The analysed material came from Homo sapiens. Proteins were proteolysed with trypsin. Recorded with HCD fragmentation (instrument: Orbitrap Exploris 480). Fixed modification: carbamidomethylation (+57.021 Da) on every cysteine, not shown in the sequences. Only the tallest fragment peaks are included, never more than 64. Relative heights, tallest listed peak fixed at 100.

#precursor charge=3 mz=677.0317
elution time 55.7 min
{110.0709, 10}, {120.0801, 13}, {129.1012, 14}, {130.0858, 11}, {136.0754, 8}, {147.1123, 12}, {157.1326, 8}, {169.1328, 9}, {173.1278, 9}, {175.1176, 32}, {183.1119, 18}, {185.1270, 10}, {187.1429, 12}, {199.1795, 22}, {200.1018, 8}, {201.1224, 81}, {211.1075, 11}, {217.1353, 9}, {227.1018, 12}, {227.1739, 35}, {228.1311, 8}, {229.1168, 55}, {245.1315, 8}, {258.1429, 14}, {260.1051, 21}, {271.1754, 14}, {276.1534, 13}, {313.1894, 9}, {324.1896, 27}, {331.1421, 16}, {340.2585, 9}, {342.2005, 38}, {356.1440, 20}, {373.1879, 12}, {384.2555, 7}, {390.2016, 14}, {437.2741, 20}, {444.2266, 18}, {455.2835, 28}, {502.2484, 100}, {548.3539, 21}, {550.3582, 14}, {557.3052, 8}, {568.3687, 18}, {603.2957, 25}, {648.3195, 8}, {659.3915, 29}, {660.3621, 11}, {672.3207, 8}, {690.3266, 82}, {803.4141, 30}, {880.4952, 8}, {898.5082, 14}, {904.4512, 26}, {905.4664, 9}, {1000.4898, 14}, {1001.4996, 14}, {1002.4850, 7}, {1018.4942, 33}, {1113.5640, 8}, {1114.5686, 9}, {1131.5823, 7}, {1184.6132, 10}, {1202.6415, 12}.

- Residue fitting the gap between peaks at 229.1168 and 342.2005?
  The observed gap, 113.0837, agrees with the residue mass of leucine or isoleucine (L/I), 113.0841.

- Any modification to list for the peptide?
  None to report.

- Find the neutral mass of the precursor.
  2028.073 Da. Working: subtract the proton mass 1.00728 from the m/z, then multiply by 3.

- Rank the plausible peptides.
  {"EVLLLMQALNTLSTPEEK": "99%"}

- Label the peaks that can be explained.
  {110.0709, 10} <none>, {120.0801, 13} <none>, {129.1012, 14} <y1-H2O>, {130.0858, 11} <y1-NH3>, {136.0754, 8} <none>, {147.1123, 12} <y1>, {157.1326, 8} <int. AL-CO>, {169.1328, 9} <none>, {173.1278, 9} <none>, {175.1176, 32} <none>, {183.1119, 18} <none>, {185.1270, 10} <int. AL>, {187.1429, 12} <none>, {199.1795, 22} <int. LL-CO>, {200.1018, 8} <int. QA>, {201.1224, 81} <a2>, {211.1075, 11} <b2-H2O>, {217.1353, 9} <int. LM-CO>, {227.1018, 12} <int. PE>, {227.1739, 35} <int. LL>, {228.1311, 8} <int. LN>, {229.1168, 55} <b2>, {245.1315, 8} <int. LM>, {258.1429, 14} <y2-H2O>, {260.1051, 21} <int. MQ>, {271.1754, 14} <none>, {276.1534, 13} <y2>, {313.1894, 9} <none>, {324.1896, 27} <b3-H2O>, {331.1421, 16} <int. MQA>, {340.2585, 9} <int. LLL>, {342.2005, 38} <b3>, {356.1440, 20} <int. PEE>, {373.1879, 12} <int. LMQ>, {384.2555, 7} <none>, {390.2016, 14} <none>, {437.2741, 20} <b4-H2O>, {444.2266, 18} <int. LMQA>, {455.2835, 28} <b4>, {502.2484, 100} <y4>, {548.3539, 21} <none>, {550.3582, 14} <b5-H2O>, {557.3052, 8} <none>, {568.3687, 18} <b5>, {603.2957, 25} <y5>, {648.3195, 8} <none>, {659.3915, 29} <none>, {660.3621, 11} <none>, {672.3207, 8} <y6-H2O>, {690.3266, 82} <y6>, {803.4141, 30} <y7>, {880.4952, 8} <b8-H2O>, {898.5082, 14} <b8>, {904.4512, 26} <y8>, {905.4664, 9} <none>, {1000.4898, 14} <y9-H2O>, {1001.4996, 14} <y9-H2O iso1>, {1002.4850, 7} <none>, {1018.4942, 33} <y9>, {1113.5640, 8} <y10-H2O>, {1114.5686, 9} <y10-NH3>, {1131.5823, 7} <y10>, {1184.6132, 10} <y11-H2O>, {1202.6415, 12} <none>.

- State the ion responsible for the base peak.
  Peak m/z 502.2484 -> y4: the last 4 residues (PEEK), charge 1+.